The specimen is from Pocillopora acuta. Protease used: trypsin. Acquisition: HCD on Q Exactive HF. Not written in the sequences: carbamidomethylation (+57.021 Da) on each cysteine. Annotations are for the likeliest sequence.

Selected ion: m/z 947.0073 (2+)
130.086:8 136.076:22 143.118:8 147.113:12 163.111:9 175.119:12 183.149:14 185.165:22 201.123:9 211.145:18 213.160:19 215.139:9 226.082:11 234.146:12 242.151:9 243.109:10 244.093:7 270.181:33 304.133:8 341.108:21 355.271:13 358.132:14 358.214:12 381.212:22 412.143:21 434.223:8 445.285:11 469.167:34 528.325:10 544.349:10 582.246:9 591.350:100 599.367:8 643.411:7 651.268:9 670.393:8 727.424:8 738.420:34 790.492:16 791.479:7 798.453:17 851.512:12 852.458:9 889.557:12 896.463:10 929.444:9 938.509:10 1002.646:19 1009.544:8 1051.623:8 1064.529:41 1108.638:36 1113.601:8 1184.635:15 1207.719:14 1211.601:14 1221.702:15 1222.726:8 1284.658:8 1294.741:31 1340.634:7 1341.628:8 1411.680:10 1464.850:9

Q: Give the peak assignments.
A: y_1 (147.113); y_2 (234.146); y_3 (381.212); y_5 (591.350); y_6 (738.420); y_7 (851.512); y_9 (1051.623); y_10 (1108.638); y_11 (1207.719); y_12 (1294.741); y_14 (1464.850); b_2 (243.109); b_3 (358.132); b_10 (929.444); y_1-NH3 (130.086); b_2-NH3 (226.082); b_3-NH3 (341.108); b_4-NH3 (412.143); b_5-NH3 (469.167); b_6-NH3 (582.246); b_13-H2O (1284.658); p-NH3(2+) (938.509); int. PL-CO (183.149); int. LS (201.123); int. PL (211.145); int. AGL (242.151); int. DAG (244.093); int. LFP (358.214)

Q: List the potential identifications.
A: QNDAGLSVGSLLFPLFSK, probability 99%